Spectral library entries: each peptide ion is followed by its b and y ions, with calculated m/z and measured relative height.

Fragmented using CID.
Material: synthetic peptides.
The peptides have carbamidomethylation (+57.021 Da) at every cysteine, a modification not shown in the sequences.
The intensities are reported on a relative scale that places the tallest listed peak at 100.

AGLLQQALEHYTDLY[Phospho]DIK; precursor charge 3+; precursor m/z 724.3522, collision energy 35
242.150   13% <b3>; 260.197   10% <y2>; 355.234   12% <b4>; 423.686   2% <y6(2+)>; 474.210   1% <y7(2+)>
483.293   10% <b5>; 531.291   11% <b10(2+)>; 555.741   1% <y8(2+)>; 611.351   13% <b6>; 612.822   5% <b11(2+)>
618.253   13% <y4>; 624.271   18% <y9(2+)>; 663.346   17% <b12(2+)>; 682.388   43% <b7>; 688.792   22% <y10(2+)>
731.338   5% <y5>; 745.334   25% <y11(2+)>; 777.402   11% <b14(2+)>; 780.853   35% <y12(2+)>; 795.472   4% <b8>
844.882   22% <y13(2+)>; 846.365   25% <y6>; 898.916   6% <b15(2+)>; 908.911   26% <y14(2+)>; 924.515   4% <b9>
947.412   24% <y7>; 956.430   49% <b16(2+)>; 965.453   100% <y15(2+)>; 1012.972   6% <b17(2+)>; 1021.995   15% <y16(2+)>
1050.506   6% <y17(2+)>; 1061.574   1% <b10>; 1110.475   5% <y8>; 1325.685   2% <b12>

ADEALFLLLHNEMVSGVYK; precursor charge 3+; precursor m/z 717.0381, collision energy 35
310.176   6% <y2>; 316.114   6% <b3>; 326.687   1% <y6(2+)>; 387.151   9% <b4>; 392.207   3% <y7(2+)>
409.245   1% <y3>; 456.728   1% <y8(2+)>; 466.266   10% <y4>; 500.235   20% <b5>; 513.750   1% <y9(2+)>
553.298   34% <y5>; 562.311   12% <b10(2+)>; 582.279   41% <y10(2+)>; 619.332   7% <b11(2+)>; 638.821   37% <y11(2+)>
647.304   10% <b6>; 652.366   45% <y6>; 683.854   66% <b12(2+)>; 695.363   42% <y12(2+)>; 749.374   25% <b13(2+)>
751.905   34% <y13(2+)>; 760.388   17% <b7>; 783.407   41% <y7>; 798.908   18% <b14(2+)>; 825.440   100% <y14(2+)>
842.424   8% <b15(2+)>; 870.935   2% <b16(2+)>; 873.472   30% <b8>; 881.982   43% <y15(2+)>; 912.450   5% <y8>
917.500   28% <y16(2+)>; 920.469   10% <b17(2+)>; 982.021   29% <y17(2+)>; 986.556   17% <b9>; 1002.001   4% <b18(2+)>
1026.492   10% <y9>; 1039.535   4% <y18(2+)>; 1123.615   10% <b10>; 1366.700   6% <b12>

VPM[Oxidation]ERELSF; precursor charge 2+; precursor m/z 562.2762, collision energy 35
166.086   2% <y1>; 197.128   1% <b2>; 253.118   7% <y2>; 436.221   5% <b7(2+)>; 464.216   3% <y7(2+)>
479.737   10% <b8(2+)>; 495.245   1% <y4>; 512.742   100% <y8(2+)>; 629.308   1% <b5>; 651.346   2% <y5>
758.350   2% <b6>; 780.389   4% <y6>; 871.434   12% <b7>; 927.424   7% <y7>; 958.466   4% <b8>
1024.477   2% <y8>

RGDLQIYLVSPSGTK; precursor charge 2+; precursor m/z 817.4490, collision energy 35
305.182   7% <y3>; 329.157   11% <b3>; 392.214   5% <y4>; 394.729   1% <y8(2+)>; 423.727   1% <b7(2+)>
442.241   2% <b4>; 480.269   3% <b8(2+)>; 489.267   45% <y5>; 570.299   8% <b5>; 573.319   2% <b10(2+)>
576.299   60% <y6>; 621.846   1% <b11(2+)>; 675.367   15% <y7>; 683.383   15% <b6>; 744.396   1% <b14(2+)>
788.451   15% <y8>; 846.447   19% <b7>; 951.515   18% <y9>; 959.531   30% <b8>; 1058.599   100% <b9>
1064.599   4% <y10>; 1145.631   82% <b10>; 1192.657   2% <y11>; 1305.741   18% <y12>; 1329.716   6% <b12>
1386.738   7% <b13>; 1477.790   2% <y14>; 1487.785   10% <b14>

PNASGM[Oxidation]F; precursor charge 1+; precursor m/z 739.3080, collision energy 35
212.103   8% <b2>; 283.140   46% <b3>; 313.122   24% <y2>; 370.172   60% <b4>; 427.194   32% <b5>
457.175   34% <y4>; 528.212   78% <y5>; 574.229   100% <b6>; 642.255   26% <y6>

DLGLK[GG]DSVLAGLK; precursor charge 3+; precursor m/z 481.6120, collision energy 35
147.113   3% <y1>; 159.113   2% <y3(2+)>; 229.118   12% <b2>; 251.173   4% <y5(2+)>; 260.197   14% <y2>
286.140   3% <b3>; 300.708   3% <y6(2+)>; 317.218   11% <y3>; 321.184   3% <b5(2+)>; 344.224   3% <y7(2+)>
378.698   5% <b6(2+)>; 388.255   20% <y4>; 399.224   6% <b4>; 401.737   3% <y8(2+)>; 422.214   4% <b7(2+)>
471.748   29% <b8(2+)>; 501.340   43% <y5>; 522.806   17% <y9(2+)>; 528.290   12% <b9(2+)>; 563.809   11% <b10(2+)>
579.348   4% <y10(2+)>; 592.320   6% <b11(2+)>; 600.408   9% <y6>; 607.859   100% <y11(2+)>; 641.362   4% <b5>
648.862   4% <b12(2+)>; 664.401   21% <y12(2+)>; 687.440   4% <y7>; 756.389   4% <b6>; 802.467   4% <y8>
843.421   2% <b7>; 942.489   2% <b8>

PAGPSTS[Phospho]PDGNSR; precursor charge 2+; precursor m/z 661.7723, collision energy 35
226.119   2% <b3>; 262.151   1% <y2>; 376.194   1% <y3>; 410.203   2% <b5>; 433.215   16% <y4>
500.690   1% <y9(2+)>; 511.251   2% <b6>; 548.242   1% <y5>; 549.217   5% <y10(2+)>; 577.727   14% <y11(2+)>
613.246   100% <y12(2+)>; 645.295   22% <y6>; 812.293   4% <y7>; 890.329   7% <b9>; 913.341   2% <y8>
1000.373   2% <y9>; 1097.426   3% <y10>; 1154.447   2% <y11>